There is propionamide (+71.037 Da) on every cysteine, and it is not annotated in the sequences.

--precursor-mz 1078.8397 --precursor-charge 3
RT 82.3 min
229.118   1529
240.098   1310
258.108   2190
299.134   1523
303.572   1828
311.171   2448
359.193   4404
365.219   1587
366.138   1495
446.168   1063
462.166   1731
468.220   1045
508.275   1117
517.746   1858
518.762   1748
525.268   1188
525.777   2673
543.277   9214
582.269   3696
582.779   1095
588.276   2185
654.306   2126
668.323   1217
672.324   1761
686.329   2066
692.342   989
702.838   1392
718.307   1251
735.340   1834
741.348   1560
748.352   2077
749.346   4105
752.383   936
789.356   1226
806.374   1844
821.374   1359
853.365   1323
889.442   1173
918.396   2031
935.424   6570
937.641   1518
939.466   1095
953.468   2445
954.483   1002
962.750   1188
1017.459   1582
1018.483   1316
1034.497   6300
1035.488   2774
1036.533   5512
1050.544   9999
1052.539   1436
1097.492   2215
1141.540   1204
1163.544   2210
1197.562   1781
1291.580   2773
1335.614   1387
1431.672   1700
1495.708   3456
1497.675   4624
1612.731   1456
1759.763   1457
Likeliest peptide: NPVNYFAEVEQLAFDPSNM(+31.99)PPGIEPSPDK (85%)
Modified residues: dioxidation on M19
Formula: C144H212N34O49S
Calculated monoisotopic mass: 3233.4863 Da
Order not fixed by the main ion series: N1-V3, N4-Y5, L12-A13, P16-M19, P21-I23, P25-S26, P27-K29
Annotation:
  359.193 y3
  543.277 y5
  672.324 y6
  939.466 y9
  1036.533 y10
  518.762 y10^2+
  1497.675 y14
  749.346 y14^2+
  1612.731 y15
  1759.763 y16
  311.171 b3
  588.276 b5
  735.340 b6
  806.374 b7
  935.424 b8
  1034.497 b9
  1163.544 b10
  1291.580 b11
  525.268 y5-H2O
  654.306 y6-H2O
  1141.540 y21-H2O^2+
  718.307 b6-NH3
  789.356 b7-NH3
  918.396 b8-NH3
  1017.459 b9-NH3
  229.118 internal EV
  240.098 internal EQ-H2O
  258.108 internal EQ
  299.134 internal PSN
  365.219 internal PPGI
  462.166 internal PSNM(+31.99)
  692.342 internal PVNYFA

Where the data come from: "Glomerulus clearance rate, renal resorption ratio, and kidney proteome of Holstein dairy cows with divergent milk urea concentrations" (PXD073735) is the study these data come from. The sample is from Bos taurus. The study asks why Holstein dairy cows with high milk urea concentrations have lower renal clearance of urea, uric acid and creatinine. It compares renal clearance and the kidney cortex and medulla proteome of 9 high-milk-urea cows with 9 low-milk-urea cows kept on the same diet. Recorded for this sample: strain: German Holstein; material: kidney cortex and medulla; medium: total mixed ration, 15% crude protein. Digestion of the proteins employed trypsin. Recorded on Q Exactive HF.